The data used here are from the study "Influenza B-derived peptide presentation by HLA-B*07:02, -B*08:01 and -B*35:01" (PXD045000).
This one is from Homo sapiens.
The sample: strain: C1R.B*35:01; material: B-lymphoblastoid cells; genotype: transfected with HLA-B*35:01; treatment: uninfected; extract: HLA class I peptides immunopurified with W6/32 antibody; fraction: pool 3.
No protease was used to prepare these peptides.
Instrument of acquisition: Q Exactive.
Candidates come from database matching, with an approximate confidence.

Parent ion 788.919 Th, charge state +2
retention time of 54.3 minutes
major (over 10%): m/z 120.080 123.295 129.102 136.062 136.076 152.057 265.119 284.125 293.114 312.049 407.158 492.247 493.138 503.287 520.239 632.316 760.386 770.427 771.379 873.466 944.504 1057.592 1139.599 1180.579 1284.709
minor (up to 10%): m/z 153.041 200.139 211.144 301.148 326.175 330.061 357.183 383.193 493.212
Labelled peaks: y(4) = 503.29; y(5) = 632.32; y(6) = 760.39; y(7) = 873.47; y(8) = 944.50; y(9) = 1057.59; y(11) = 1284.71; b(2) = 293.11; b(3) = 407.16; b(4) = 520.24; y(1)-H2O = 129.10; a(2) = 265.12; a(4) = 492.25; imm. Y = 136.08
Shortlist:
1) YENIIALQENELK (confidence 0.99)
PTMs: none
Formula: C70H113N17O24
Theoretical neutral mass: 1575.8144 Da
Intensity explained: 62%
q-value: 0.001
Residues the ladder does not order: Y1-E2, N10-K13